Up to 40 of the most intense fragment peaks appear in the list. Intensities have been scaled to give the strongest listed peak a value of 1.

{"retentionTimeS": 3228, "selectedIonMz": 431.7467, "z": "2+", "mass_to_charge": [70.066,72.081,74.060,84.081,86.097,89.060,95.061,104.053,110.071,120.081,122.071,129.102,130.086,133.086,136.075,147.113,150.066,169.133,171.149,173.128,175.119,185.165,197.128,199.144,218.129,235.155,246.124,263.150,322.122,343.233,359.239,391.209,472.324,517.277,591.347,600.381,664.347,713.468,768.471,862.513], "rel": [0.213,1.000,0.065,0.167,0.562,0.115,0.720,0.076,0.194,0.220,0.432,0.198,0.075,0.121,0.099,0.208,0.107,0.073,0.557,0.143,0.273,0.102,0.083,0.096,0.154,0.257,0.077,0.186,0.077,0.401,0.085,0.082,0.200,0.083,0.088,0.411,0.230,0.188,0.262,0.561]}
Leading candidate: VVFC[+71.0371]PVK (prob. 0.99)
Formula: C41H67N9O9S | Precursor error: +0.7 ppm | Explained intensity: 37% | Cleavages seen: 4 of 6 | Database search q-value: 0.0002 | Measured neutral mass: 861.479 Da | Residues the ladder does not order: P5-V6
Fragment annotation: 72.081 is immonium V | 171.149 is a2 | 343.233 is y3 | 664.347 is y5 | 120.081 is immonium F | 70.066 is immonium P | 147.113 is y1 | 129.102 is y1-H2O | 84.081 is immonium K-NH3 | 199.144 is b2 | 517.277 is y4 | 130.086 is y1-NH3

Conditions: Taxonomy: Homo sapiens. Conditions of this sample: strain: SH-SY5Y; material: cell lysate tryptic digest (pooled, untreated cells); treatment: none (unconverted control digest); dose: none. The peptides result from digestion with trypsin. Mass spectrometer used: Q Exactive.